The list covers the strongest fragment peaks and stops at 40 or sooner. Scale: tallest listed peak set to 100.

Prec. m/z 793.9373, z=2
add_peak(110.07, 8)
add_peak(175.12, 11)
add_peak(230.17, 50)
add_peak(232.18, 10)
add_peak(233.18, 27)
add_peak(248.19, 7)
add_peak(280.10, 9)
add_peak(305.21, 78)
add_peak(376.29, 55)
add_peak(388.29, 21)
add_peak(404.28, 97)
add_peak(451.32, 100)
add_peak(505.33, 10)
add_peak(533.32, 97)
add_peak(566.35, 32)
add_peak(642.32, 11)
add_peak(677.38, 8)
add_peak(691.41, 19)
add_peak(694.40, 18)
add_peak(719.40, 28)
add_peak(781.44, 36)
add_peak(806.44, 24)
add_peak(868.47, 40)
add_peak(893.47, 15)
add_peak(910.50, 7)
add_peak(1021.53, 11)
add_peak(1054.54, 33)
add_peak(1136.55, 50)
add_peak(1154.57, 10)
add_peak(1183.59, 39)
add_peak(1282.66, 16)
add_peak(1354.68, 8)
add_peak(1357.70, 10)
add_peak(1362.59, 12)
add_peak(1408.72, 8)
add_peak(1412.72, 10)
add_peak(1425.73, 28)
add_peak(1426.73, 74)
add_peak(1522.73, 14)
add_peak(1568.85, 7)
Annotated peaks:
mz,ion
451.32,y(1)
566.35,y(2)
694.40,y(3)
781.44,y(4)
868.47,y(5)
1054.54,y(6)
1183.59,y(7)
404.28,b(1)
533.32,b(2)
719.40,b(3)
806.44,b(4)
893.47,b(5)
1021.53,b(6)
1136.55,b(7)
677.38,y(3)-NH3
376.29,a(1)
505.33,a(2)
691.41,a(3)
305.21,intact tag
First choice: [TMTpro]-VEWSSQDK[TMTpro]
Estimated probability: 0.99
Other candidates: nothing close
Calculated mass: 1585.8597 Da
Mass error: +0.2 ppm
Explained intensity: 69%
Bond coverage: 7 of 7
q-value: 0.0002
Protein match: Protein-glucosylgalactosylhydroxylysine glucosidase (Pgghg, Q8BP56)
Protein's organism: Mus musculus
Measured neutral mass: 1585.860 Da
Order not shown by the fragments: none

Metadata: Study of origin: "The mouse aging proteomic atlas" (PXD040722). The origin of the sample is Mus musculus. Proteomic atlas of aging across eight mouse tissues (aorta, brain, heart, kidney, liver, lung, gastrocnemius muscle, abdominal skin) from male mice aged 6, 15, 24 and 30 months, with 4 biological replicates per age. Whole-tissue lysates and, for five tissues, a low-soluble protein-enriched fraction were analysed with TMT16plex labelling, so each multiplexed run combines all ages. The sample: strain: C57BL/6J; genotype: wild type; mixed in run: ages 6, 15, 24 and 30 months. Cleavage enzyme: trypsin. The instrument was Orbitrap Fusion Lumos.